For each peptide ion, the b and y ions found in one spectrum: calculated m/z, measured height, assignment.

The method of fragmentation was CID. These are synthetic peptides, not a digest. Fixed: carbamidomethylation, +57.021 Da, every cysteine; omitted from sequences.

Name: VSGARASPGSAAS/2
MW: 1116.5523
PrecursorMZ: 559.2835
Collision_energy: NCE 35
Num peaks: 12
435.725 2 b10++
466.233 1 y11++
471.267 39 b5+
489.230 23 y6+
506.762 100 b12++
542.305 4 b6+
576.262 1 y7+
629.337 23 b7+
783.411 1 b9+
870.443 5 b10+
931.459 1 y11+
941.480 8 b11+

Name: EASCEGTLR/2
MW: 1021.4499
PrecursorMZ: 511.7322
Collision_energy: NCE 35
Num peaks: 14
175.119 10 y1+
201.087 3 b2+
288.203 37 y2+
389.251 16 y3+
411.692 63 y7++
446.272 100 y4+
447.211 20 y8++
448.150 4 b4+
575.315 44 y5+
577.192 5 b5+
735.261 11 b7+
822.377 19 y7+
848.345 2 b8+
893.415 2 y8+

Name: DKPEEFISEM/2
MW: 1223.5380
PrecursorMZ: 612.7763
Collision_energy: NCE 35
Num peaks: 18
244.129 8 b2+
279.101 6 y2+
366.133 31 y3+
373.671 1 b6++
430.213 2 b7++
470.225 6 b4+
473.729 2 b8++
479.217 11 y4+
538.251 13 b9++
555.263 2 y9++
599.267 23 b5+
626.285 16 y5+
746.336 18 b6+
755.328 5 y6+
859.420 100 b7+
946.452 28 b8+
981.423 53 y8+
1075.494 50 b9+

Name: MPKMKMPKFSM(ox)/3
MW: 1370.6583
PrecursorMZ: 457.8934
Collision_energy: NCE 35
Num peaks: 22
166.053 5 y1+
229.101 2 b2+
308.669 6 b5++
313.154 13 y5++
357.195 2 b3+
374.189 21 b6++
378.675 12 y6++
400.154 2 y3+
422.716 1 b7++
442.722 6 y7++
486.763 1 b8++
488.236 3 b4+
508.242 1 y8++
528.249 1 y4+
560.297 1 b9++
572.290 9 y9++
603.813 4 b10++
616.331 14 b5+
620.816 100 y10++
625.301 29 y5+
747.371 4 b6+
756.342 2 y6+

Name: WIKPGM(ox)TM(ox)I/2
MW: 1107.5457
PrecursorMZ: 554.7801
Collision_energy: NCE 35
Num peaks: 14
279.137 6 y2+
300.171 41 b2+
380.185 5 y3+
415.715 1 b7++
428.266 14 b3+
489.233 17 b8++
525.318 1 b4+
527.220 2 y4+
681.295 100 y6+
729.375 5 b6+
809.390 90 y7+
830.423 3 b7+
922.474 4 y8+
977.458 2 b8+

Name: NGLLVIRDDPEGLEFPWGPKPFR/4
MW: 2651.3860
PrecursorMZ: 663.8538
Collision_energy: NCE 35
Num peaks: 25
285.156 17 b3+
398.240 7 b4+
492.774 2 y8++
497.308 6 b5+
498.777 2 b9++
552.956 18 y14+++
566.309 8 y9++
591.298 1 y15+++
611.825 3 b11++
630.830 14 y10++
640.336 2 b12++
681.674 8 y17+++
687.372 4 y11++
696.878 3 b13++
715.883 15 y12++
719.369 32 y18+++
752.392 61 y19+++
761.399 3 b14++
780.404 2 y13++
790.086 100 y20+++
827.781 9 y21+++
828.930 12 y14++
846.788 1 y22+++
943.957 1 y16++
996.547 4 b9+

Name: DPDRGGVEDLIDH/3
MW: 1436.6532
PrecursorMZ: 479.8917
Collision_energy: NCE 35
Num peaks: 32
156.077 6 y1+
213.087 3 b2+
242.611 2 b4++
249.140 6 y4++
271.104 27 y2+
299.633 5 b6++
306.653 6 y5++
328.114 2 b3+
349.167 65 b7++
371.174 14 y6++
384.188 67 y3+
413.688 100 b8++
420.709 14 y7++
449.219 6 y8++
471.202 41 b9++
484.215 1 b4+
497.272 27 y4+
527.744 55 b10++
541.237 3 b5+
555.781 6 y10++
584.286 8 b11++
598.258 13 b6+
612.299 86 y5+
613.294 63 y11++
641.799 7 b12++
661.820 6 y12++
697.326 40 b7+
741.341 33 y6+
826.369 7 b8+
840.410 5 y7+
941.396 8 b9+
1054.480 1 b10+

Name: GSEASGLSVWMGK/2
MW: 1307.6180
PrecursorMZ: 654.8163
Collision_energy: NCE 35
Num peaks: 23
204.134 12 y2+
274.103 5 b3+
335.175 35 y3+
345.140 14 b4+
432.173 14 b5+
489.194 8 b6+
518.268 1 y10++
521.254 90 y4+
582.790 19 y11++
602.278 45 b7+
620.323 32 y5+
626.306 10 y12++
689.310 16 b8+
707.354 100 y6+
788.378 26 b9+
820.439 29 y7+
877.460 82 y8+
964.492 71 y9+
974.458 28 b10+
1035.529 24 y10+
1105.498 33 b11+
1162.520 7 b12+
1164.572 2 y11+

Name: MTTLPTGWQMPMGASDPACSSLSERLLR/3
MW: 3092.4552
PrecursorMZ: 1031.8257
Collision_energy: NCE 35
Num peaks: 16
401.287 1 y3+
694.869 15 y12++
859.928 1 y16++
973.975 25 y18++
1016.487 2 b9+
1039.495 2 y19++
1103.524 10 y20++
1147.527 2 b10+
1196.564 7 y21++
1225.075 5 y22++
1275.599 5 y23++
1324.125 100 y24++
1380.667 2 y25++
1388.731 4 y12+
1431.191 5 y26++
1432.642 3 b13+

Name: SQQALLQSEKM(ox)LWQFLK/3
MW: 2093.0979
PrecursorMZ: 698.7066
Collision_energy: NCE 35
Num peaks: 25
216.098 4 b2+
344.156 2 b3+
407.265 2 y3+
415.194 2 b4+
528.278 2 b5+
535.324 3 y4+
555.312 2 y8++
619.834 1 y9++
630.816 3 b11++
641.362 2 b6+
663.350 4 y10++
687.358 13 b12++
721.403 5 y5+
727.379 6 y11++
769.420 1 b7+
780.398 2 b13++
783.921 17 y12++
834.487 1 y6+
840.463 15 y13++
844.427 3 b14++
875.982 34 y14++
917.961 4 b15++
940.011 100 y15++
974.503 4 b16++
981.523 2 y7+